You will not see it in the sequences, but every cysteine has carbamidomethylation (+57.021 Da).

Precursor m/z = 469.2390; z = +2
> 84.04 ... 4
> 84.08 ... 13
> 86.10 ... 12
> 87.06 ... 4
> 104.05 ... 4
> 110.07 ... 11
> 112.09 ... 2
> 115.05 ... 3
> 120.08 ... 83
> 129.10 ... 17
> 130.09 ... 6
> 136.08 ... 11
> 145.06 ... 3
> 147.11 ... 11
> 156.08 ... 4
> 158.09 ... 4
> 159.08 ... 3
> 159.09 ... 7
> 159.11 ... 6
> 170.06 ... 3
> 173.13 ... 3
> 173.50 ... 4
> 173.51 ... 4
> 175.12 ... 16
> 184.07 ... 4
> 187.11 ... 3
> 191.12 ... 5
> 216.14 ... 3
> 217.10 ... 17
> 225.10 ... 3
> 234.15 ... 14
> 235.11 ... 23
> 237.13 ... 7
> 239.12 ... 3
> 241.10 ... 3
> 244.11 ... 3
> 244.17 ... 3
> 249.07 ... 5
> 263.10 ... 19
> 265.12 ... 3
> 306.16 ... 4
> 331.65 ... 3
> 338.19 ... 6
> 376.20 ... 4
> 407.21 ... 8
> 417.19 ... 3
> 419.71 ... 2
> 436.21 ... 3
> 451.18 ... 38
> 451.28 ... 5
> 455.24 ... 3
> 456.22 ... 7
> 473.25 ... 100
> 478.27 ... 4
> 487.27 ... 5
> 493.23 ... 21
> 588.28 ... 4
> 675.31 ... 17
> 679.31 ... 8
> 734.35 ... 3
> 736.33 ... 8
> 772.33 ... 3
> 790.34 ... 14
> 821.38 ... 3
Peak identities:
m/z 120.08: imm F
m/z 129.10: y1-H2O
m/z 84.08: imm K-NH3
m/z 147.11: y1
m/z 130.09: y1-NH3
m/z 478.27: y4
Best hit: TDDKPSFK
Reliability: 50%
Could also be: TYDLPNSK (5%)
The evidence is split between these peptides.
Measured neutral mass: 936.463 Da

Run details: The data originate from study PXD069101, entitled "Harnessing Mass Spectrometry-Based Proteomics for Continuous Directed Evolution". Species of origin: Saccharomyces cerevisiae. Conditions of this sample: method: nano C18 LC, Orbitrap Fusion DDA, label-free. The protease used was trypsin. Ions fragmented via HCD.